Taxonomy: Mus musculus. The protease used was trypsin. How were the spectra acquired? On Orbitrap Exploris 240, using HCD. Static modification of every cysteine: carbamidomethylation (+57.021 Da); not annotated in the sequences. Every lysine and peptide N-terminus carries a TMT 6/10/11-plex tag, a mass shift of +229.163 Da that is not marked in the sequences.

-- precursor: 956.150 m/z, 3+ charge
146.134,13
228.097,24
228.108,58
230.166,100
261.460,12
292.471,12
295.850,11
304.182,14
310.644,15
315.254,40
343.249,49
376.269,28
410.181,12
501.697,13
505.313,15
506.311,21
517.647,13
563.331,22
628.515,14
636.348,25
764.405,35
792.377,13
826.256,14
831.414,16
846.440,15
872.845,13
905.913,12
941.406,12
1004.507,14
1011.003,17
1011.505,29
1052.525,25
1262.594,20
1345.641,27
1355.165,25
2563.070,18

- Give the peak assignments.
  376.269 y1 +K
505.313 y2 +E
636.348 y3 +M
764.405 y4 +Q
1011.003 y15++
1262.594 y20++
343.249 b1 +I
506.311 b2 +Y
563.331 b3 +G
846.440 b6 +PAD
1004.507 b8 +SA
831.414 b13++
1345.641 b11-NH3
315.254 a1
230.166 tag ion
1011.505 y15++ isotope

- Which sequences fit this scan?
  IYGPADSASRDLWVNIDQMEK - 0.99

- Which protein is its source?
  Plexin domain-containing protein 2 (Plxdc2, Q9DC11), residues 120 to 140.

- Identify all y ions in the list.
  y1, y2, y3, y4, y15 and y20.

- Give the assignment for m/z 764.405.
  m/z 764.405: y4, the last 4 residues (QMEK), charge 1+.